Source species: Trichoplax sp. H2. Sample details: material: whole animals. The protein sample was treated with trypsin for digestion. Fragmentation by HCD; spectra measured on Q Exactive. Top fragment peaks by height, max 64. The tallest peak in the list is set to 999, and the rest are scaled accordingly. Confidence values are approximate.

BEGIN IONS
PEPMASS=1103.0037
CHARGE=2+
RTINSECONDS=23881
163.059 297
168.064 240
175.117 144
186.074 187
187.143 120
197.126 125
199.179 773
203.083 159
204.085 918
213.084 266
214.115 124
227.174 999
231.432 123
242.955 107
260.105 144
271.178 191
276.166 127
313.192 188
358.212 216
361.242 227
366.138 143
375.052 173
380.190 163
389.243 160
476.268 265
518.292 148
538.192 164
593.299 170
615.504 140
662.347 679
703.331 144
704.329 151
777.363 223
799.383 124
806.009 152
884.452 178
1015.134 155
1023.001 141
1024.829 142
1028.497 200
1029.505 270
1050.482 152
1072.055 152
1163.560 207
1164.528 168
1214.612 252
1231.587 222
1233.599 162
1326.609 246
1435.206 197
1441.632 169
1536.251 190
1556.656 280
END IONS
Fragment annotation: y3 361.242, y4 476.268, y5 662.347, y10 1326.609, y11 1441.632, y12 1556.656, b2 227.174, b3 358.212, a2 199.179, internal MAG 260.105
What it could be: {"LLMAGYDDYNC[Carbamidomethyl]NIWDTLK": 0.99}
Modified residues: carbamidomethylation on C11
Molecular formula: C98H145N23O31S2
Monoisotopic mass: 2203.9918 Da
Precursor error: +0.5 ppm
Share of listed intensity explained: 33%
Backbone bonds with an ion: 8 of 17
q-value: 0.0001
Protein: G protein beta 1 subunit (TRIADDRAFT_64010, B3RZG6)
Precursor neutral mass: 2203.993 Da
Stretches of unproven order: A4-Y6, Y9-I13, T16-K18